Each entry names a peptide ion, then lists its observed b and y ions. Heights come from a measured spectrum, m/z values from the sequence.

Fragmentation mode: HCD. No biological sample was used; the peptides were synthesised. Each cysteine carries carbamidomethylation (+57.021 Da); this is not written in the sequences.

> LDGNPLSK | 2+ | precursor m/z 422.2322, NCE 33
147.113   5800 y1
222.644   200 y4++
229.118   2500 b2
234.145   4399 y2
286.140   500 b3
347.229   800 y3
400.183   200 b4
444.282   9999 y4
497.235   800 b5
558.325   600 y5
615.346   5800 y6
730.373   9398 y7

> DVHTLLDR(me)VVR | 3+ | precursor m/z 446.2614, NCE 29
175.119   814 y1
215.103   349 b2
272.190   1628 y4++
352.162   1279 b3
373.256   349 y3
386.245   465 y6++
442.787   2209 y7++
453.209   116 b4
493.311   9999 y8++
543.373   116 y4
561.841   7444 y9++

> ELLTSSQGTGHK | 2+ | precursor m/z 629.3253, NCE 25
147.113   600 y1
243.134   6699 b2
284.172   400 y2
341.193   800 y3
356.218   2199 b3
401.196   500 y8++
442.241   400 y4
451.720   2300 y9++
457.266   1100 b4
499.262   2700 y5
508.262   8100 y10++
544.298   200 b5
564.804   1100 y11++
627.321   900 y6
631.330   100 b6
714.353   3100 y7
759.388   200 b7
801.385   6899 y8
902.433   9999 y9
1015.517   4399 y10
1111.538   400 b11

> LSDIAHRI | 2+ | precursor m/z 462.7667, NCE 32
132.102   2400 y1
201.123   4499 b2
248.653   700 y4++
288.203   1100 y2
305.195   1400 y5++
316.150   4099 b3
362.709   1800 y6++
397.219   900 b7++
406.225   5698 y7++
425.262   3200 y3
496.299   9999 y4
609.383   4599 y5
724.410   7099 y6
793.432   500 b7
811.442   7997 y7

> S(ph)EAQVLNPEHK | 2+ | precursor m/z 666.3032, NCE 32
147.113   1300 y1
284.172   4099 y2
297.048   1600 b2
368.085   2400 b3
413.214   500 y3
418.735   100 y7++
482.764   1100 y8++
496.144   1200 b4
510.267   9599 y4
518.283   1600 y9++
595.212   700 b5
624.310   5898 y5
737.394   9999 y6
836.462   8398 y7
964.521   6401 y8
1035.558   1400 y9

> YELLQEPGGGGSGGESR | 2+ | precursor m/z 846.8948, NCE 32
175.119   200 y1
262.151   700 y2
293.113   5000 b2
406.197   3200 b3
459.207   800 y11++
505.237   200 y5
519.281   500 b4
592.269   100 y6
647.340   200 b5
649.290   200 y7
706.311   300 y8
763.333   300 y9
776.383   300 b6
820.354   600 y10
917.407   9999 y11
1046.450   2099 y12
1174.508   1400 y13
1287.592   600 y14
1400.676   200 y15

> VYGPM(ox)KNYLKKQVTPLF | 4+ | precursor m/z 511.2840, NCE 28
166.086   9999 y1
263.139   1800 b2
279.170   200 y2
320.160   300 b3
376.223   400 y3
477.271   100 y4
485.229   300 b8++
541.771   100 b9++
556.304   800 b14+++
588.655   1100 b15+++
593.999   1000 y15+++
626.350   1000 b16+++
648.354   600 y16+++
733.895   100 b12++
783.429   100 b13++
806.387   100 b7
833.953   600 b14++
890.495   300 y15++
969.450   200 b8

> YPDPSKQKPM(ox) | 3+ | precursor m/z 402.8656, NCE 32
166.053   400 y1
261.123   200 b2
263.106   2800 y2
324.181   400 y5++
367.697   800 y6++
376.150   700 b3
391.201   1000 y3
416.223   9999 y7++
473.737   1400 y8++
519.260   1400 y4
522.263   2099 y9++
647.354   1100 y5
734.387   1500 y6
831.439   2300 y7
946.466   200 y8

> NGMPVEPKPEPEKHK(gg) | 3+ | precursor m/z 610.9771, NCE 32
172.072   3501 b2
261.156   1000 y1
303.112   3100 b3
376.706   200 y5++
398.215   1500 y2
489.754   800 y7++
526.310   600 y3
553.801   400 y8++
602.328   2500 y9++
666.849   800 y10++
716.383   800 y11++
752.405   1800 y5
764.910   9999 y12++
830.430   500 y13++
858.941   300 y14++
978.500   3601 y7
1106.595   400 y8
1203.648   2300 y9